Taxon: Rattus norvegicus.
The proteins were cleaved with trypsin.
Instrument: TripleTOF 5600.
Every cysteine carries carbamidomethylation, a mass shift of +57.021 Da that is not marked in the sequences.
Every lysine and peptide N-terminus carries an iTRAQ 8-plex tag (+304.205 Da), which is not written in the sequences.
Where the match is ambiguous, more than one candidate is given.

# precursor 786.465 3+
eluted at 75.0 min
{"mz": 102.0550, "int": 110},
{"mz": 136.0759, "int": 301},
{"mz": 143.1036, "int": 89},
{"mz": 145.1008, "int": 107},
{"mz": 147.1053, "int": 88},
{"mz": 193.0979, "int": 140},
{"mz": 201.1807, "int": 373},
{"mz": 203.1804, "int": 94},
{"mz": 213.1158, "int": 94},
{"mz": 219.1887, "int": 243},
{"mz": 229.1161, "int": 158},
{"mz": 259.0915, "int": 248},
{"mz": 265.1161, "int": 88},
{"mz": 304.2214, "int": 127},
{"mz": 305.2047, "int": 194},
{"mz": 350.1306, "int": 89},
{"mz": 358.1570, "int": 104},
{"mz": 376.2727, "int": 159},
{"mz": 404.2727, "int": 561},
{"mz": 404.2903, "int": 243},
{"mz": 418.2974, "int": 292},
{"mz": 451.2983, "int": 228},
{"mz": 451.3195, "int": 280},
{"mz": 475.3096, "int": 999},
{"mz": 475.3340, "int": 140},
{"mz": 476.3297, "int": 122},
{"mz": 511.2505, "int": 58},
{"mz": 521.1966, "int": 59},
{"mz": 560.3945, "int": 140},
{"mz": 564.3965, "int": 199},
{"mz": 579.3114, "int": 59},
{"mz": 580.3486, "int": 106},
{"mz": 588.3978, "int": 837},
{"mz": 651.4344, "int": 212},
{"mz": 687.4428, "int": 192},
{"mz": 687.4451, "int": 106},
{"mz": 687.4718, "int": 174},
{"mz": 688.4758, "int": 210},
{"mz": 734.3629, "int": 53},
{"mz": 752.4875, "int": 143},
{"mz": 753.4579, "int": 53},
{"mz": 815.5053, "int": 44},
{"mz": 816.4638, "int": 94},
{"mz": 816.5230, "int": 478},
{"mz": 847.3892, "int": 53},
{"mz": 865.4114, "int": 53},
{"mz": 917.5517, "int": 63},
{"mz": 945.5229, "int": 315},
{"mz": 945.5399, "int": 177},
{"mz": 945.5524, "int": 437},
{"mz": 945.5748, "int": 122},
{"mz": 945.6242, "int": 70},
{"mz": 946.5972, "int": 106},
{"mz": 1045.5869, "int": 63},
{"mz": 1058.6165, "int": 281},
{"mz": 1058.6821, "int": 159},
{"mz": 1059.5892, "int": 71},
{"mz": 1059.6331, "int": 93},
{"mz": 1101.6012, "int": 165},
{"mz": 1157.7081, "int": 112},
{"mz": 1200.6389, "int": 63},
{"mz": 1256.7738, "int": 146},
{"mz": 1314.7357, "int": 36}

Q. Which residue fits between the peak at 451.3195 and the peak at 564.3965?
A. The gap comes to 113.0770. The residue that fits is leucine or isoleucine (L/I), residue mass 113.0841.

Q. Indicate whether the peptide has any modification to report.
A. No, none to report.

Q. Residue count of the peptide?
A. A total of 16 residues.

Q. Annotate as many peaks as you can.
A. {"102.0550": "immonium E", "136.0759": "immonium Y", "451.3195": "y1", "475.3096": "b2", "564.3965": "y2", "588.3978": "b3", "651.4344": "y3", "687.4718": "b4", "752.4875": "y4", "816.5230": "b5", "945.5524": "b6", "1101.6012": "y7", "1157.7081": "b8", "1256.7738": "b9"}

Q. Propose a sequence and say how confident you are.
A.
1) VAIVEELVVGYETSLK | 99%

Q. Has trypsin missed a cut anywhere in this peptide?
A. No missed cleavages.

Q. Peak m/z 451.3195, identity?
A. The ion y1 accounts for m/z 451.3195: the last residue (K), charge 1+.

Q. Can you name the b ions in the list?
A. b2, b3, b4, b5, b6, b8 and b9.

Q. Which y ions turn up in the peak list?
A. y1, y2, y3, y4 and y7.